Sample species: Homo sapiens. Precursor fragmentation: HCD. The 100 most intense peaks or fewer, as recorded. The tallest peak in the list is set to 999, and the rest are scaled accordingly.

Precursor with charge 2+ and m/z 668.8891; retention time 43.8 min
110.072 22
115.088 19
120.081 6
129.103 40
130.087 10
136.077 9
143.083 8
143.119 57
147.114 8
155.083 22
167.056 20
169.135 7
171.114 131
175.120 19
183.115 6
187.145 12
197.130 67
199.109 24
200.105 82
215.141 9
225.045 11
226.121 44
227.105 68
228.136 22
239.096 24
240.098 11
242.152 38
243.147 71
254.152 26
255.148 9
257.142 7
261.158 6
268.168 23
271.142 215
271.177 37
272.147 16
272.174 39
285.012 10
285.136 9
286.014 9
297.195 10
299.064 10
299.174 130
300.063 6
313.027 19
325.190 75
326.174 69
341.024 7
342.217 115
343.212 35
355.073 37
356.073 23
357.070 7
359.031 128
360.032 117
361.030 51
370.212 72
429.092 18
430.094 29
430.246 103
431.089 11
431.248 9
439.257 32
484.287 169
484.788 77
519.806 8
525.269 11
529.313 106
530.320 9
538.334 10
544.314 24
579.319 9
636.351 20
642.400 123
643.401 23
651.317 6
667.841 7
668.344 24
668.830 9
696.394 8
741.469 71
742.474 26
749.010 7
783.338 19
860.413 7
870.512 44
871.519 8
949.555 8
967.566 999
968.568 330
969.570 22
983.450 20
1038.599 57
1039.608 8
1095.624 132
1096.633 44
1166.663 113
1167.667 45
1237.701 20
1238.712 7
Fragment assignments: 175.12 y1, 272.17 y2, 343.21 y3, 430.25 y4, 529.31 y5, 642.40 y6, 741.47 y7, 870.51 y8, 967.57 y9, 484.29 y9^2, 1038.60 y10, 519.81 y10^2, 1095.62 y11, 1166.66 y12, 1237.70 y13, 171.11 b2, 242.15 b3, 299.17 b4, 370.21 b5, 255.15 y2-NH3, 949.56 y9-H2O, 143.12 a2, 271.18 a4, 342.22 a5, 115.09 internal AA-CO, 143.08 internal AA, 199.11 internal PE-CO, 200.11 internal AAG, 226.12 internal GAP, 227.11 internal PE, 271.14 internal AAGA, 326.17 internal PEV, 439.26 internal PEVL, 272.15 internal AAGA+i, 431.25 y4+i, 484.79 y9^2+i, 530.32 y5+i, 643.40 y6+i, 742.47 y7+i, 871.52 y8+i, 968.57 y9+i, 969.57 y9+2i, 1039.61 y10+i, 1096.63 y11+i, 1167.67 y12+i, 1238.71 y13+i
Proposed sequence: VAAGAPEVLVSAPR
How sure: firm
Other contenders: none
Theoretical neutral mass: 1335.7510 Da
Precursor mass error: +9.4 ppm
Intensity explained: 76%
Bond coverage: 13 of 13
Protein: Protein O-glucosyltransferase 3 (POGLUT3, Q7Z4H8)
Position in protein: 18-31
Species: Homo sapiens
Residues the ladder does not order: none